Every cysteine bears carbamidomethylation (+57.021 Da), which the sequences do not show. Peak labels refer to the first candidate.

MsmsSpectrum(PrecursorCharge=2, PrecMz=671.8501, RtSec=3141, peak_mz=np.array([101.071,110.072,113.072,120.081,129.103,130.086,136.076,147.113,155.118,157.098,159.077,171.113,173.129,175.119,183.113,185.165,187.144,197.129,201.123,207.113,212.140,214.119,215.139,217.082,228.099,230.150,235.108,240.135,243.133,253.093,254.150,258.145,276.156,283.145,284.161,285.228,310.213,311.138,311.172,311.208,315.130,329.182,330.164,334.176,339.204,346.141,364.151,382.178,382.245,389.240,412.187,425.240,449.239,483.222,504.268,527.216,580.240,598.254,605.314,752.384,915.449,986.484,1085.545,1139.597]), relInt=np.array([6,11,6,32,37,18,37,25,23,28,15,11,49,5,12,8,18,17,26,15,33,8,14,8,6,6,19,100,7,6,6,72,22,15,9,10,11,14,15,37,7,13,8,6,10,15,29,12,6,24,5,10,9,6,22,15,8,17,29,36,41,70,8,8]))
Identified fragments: 147.113 (y1 +K); 276.156 (y2 +E); 389.240 (y3 +I); 504.268 (y4 +D); 605.314 (y5 +T); 752.384 (y6 +F); 915.449 (y7 +Y); 986.484 (y8 +A); 1085.545 (y9 +V); 157.098 (b2 +VG); 258.145 (b3 +T); 130.086 (y1-17); 240.135 (b3-18); 339.204 (b4-18); 129.103 (a2); 230.150 (a3); 159.077 (int. GT); 171.113 (int. VA); 173.129 (int. TV-28); 183.113 (int. TV-18); 201.123 (int. TV); 207.113 (int. AY-28); 215.139 (int. IE-28); 217.082 (int. TD); 235.108 (int. AY); 243.133 (int. IE); 283.145 (int. YF-28); 311.138 (int. YF); 329.182 (int. GTVA); 330.164 (int. TDI); 334.176 (int. VAY); 346.141 (int. FTD-18); 364.151 (int. FTD); 382.178 (int. AYF); 412.187 (int. YFT); 483.222 (int. AYFT); 527.216 (int. YFTD); 120.081 (F immonium); 136.076 (Y immonium)
ID: VGTVAYFTDIEK
Estimated probability: 99%
Modifications: none | Molecular formula: C62H95N13O20 | Calculated monoisotopic mass: 1341.6816 Da | Mass error: +3.0 ppm | Share of listed intensity explained: 76% | Backbone bonds with an ion: 10 of 11 | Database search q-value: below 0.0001 | Protein match: Glucosamine-6-phosphate deaminase (nagB, A0A0B7GPS1) | Residues: 249-260 | Measured neutral mass: 1341.686 Da

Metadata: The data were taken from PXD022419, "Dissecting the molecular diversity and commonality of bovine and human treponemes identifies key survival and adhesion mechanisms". Sample conditions: material: cell pellet. Protease: trypsin. The instrument was Q Exactive.